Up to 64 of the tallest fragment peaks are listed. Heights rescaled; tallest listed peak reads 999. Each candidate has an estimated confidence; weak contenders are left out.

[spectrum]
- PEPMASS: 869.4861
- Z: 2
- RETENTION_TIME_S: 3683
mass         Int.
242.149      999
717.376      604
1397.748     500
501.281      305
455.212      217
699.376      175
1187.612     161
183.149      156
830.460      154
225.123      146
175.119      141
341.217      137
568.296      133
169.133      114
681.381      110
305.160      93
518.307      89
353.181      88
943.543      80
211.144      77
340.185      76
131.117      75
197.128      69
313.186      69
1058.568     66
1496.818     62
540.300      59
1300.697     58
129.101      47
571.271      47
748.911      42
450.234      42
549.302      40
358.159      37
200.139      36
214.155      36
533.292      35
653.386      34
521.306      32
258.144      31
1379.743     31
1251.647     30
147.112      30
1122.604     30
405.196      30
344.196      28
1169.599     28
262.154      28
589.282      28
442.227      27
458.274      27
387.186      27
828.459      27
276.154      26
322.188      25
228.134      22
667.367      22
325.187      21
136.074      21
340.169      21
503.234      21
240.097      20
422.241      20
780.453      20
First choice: IQVPIEDILPSKEEK
ID confidence: 0.99
Mods: none | Chemical formula: C78H132N18O26 | Protein match: Nuclear receptor coactivator 7 (NCOA7, Q8NI08) | Residues: 637-651 | Order not shown by the fragments: I1-Q2, P10-S11
Peak identities: y1-H2O = 129.101 | y1 = 147.112 | internal VP-CO = 169.133 | internal PI-CO = 183.149 | internal VP = 197.128 | internal QV-CO = 200.139 | internal PI = 211.144 | a2 = 214.155 | b2-NH3 = 225.123 | internal QV = 228.134 | b2 = 242.149 | y2-H2O = 258.144 | y2 = 276.154 | internal PSK = 313.186 | internal QVP = 325.187 | internal PIE = 340.185 | b3 = 341.217 | internal IED = 358.159 | y3-H2O = 387.186 | y3 = 405.196 | internal PSKE = 442.227 | internal PIED = 455.212 | y4 = 533.292 | internal PIEDI = 568.296 | internal PSKEE = 571.271 | internal PIEDIL = 681.381 | y12²⁺ = 699.376 | y6 = 717.376 | y13²⁺ = 748.911 | y7 = 830.460 | y8 = 943.543 | y9 = 1058.568 | y10-H2O = 1169.599 | y10 = 1187.612 | y11 = 1300.697 | y12-H2O = 1379.743 | y12 = 1397.748 | y13 = 1496.818

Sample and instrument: The biological source of the sample is Homo sapiens. Experimental condition: clinical group: histologically normal; time: adult; material: CD8+ T cells; extract: basic reversed-phase peptide fractionation; method: basic reversed-phase fractionation, LTQ Orbitrap Elite; fraction: 16. Digestion was done with trypsin. The peptide ions were fragmented by HCD.